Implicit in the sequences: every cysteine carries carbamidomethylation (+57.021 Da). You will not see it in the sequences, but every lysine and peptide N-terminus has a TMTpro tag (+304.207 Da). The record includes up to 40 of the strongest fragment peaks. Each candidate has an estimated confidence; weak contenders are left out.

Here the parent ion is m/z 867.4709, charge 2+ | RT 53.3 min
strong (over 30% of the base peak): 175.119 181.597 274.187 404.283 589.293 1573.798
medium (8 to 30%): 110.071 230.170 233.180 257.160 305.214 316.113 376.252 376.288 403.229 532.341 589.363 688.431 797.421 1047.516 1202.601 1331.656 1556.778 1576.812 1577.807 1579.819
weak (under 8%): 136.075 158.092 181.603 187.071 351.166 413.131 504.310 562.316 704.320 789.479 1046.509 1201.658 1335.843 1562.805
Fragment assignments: 175.119 is y1; 274.187 is y2; 403.229 is y3; 589.293 is y5; 704.320 is y6; 1046.509 is y9; 1202.601 is y11; 404.283 is b1; 532.341 is b2; 589.363 is b3; 688.431 is b4; 789.479 is b5; 158.092 is y1-NH3; 257.160 is y2-NH3; 376.288 is a1; 187.071 is GE internal; 316.113 is GEE internal; 305.214 is intact tag
Sequences that fit:
- VQGVTLQDGEEVR	firm
Chemical formula: C67[13C]7H125N19[15N]2O26 | Calculated mass: 1732.9280 Da | Precursor error: -0.4 ppm | Bond coverage: 10 of 12 | Taxon: Mus musculus | Measured neutral mass: 1732.927 Da | Residues the ladder does not order: L6-Q7, G9-E10

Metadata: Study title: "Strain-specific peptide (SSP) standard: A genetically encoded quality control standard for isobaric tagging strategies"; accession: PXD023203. The sample analysed here came from Mus musculus. Sample details: material: liver; mixed channels: liver from 8 mouse strains (129S1/SvImJ, A/J, C57BL/6J, CAST/EiJ, NOD/ShiLtJ, NZO/HlLtJ, PWK/PhJ, WSB/EiJ). The proteins were cleaved with trypsin. Fragmentation: HCD; instrument: Orbitrap Eclipse.